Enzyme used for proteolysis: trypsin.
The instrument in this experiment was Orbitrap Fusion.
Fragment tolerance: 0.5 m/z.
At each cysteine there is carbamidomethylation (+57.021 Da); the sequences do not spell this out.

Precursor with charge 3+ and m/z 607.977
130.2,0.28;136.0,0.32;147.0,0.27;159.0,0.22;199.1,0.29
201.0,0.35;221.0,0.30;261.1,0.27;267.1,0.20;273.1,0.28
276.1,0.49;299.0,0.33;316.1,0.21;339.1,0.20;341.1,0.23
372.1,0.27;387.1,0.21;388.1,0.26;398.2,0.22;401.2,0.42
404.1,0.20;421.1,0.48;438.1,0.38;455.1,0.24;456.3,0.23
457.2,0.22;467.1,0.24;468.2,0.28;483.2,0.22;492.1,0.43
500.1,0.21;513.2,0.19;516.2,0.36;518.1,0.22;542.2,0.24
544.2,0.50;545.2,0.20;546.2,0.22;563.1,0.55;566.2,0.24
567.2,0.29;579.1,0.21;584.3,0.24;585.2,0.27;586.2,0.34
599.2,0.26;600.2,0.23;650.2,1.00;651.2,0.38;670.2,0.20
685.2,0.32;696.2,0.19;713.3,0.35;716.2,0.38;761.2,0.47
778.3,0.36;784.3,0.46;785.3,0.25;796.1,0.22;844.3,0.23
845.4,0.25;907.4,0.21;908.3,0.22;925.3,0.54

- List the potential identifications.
  VAQVSVEAIFQSAACNK [almost certain]

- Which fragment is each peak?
  y_1 = 147.0 | y_2 = 261.1 | b_3 = 299.0 | b_4 = 398.2 | y_3 = 421.1 | b_5-NH3 = 468.2 | y_4 = 492.1 | y_5-NH3 or y_10-H2O++ = 546.2 | y_5 = 563.1 | b_6-NH3 = 567.2 | b_6 = 584.3 | y_6 = 650.2 | y_6 iso1 = 651.2 | b_7-NH3 = 696.2 | b_7 = 713.3 | y_7 = 778.3 | b_8 = 784.3 | b_8 iso1 = 785.3 | y_8-NH3 = 908.3 | y_8 = 925.3

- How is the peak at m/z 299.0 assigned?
  m/z 299.0 is assigned as b_3, that is, the first 3 residues (VAQ), charge 1+.

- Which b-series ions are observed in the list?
  b3, b4, b6, b7 and b8.

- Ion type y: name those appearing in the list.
  y1, y2, y3, y4, y5, y6, y7 and y8.

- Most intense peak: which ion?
  At m/z 650.2 the ion is y_6, which denotes the last 6 residues (SAACNK), charge 1+.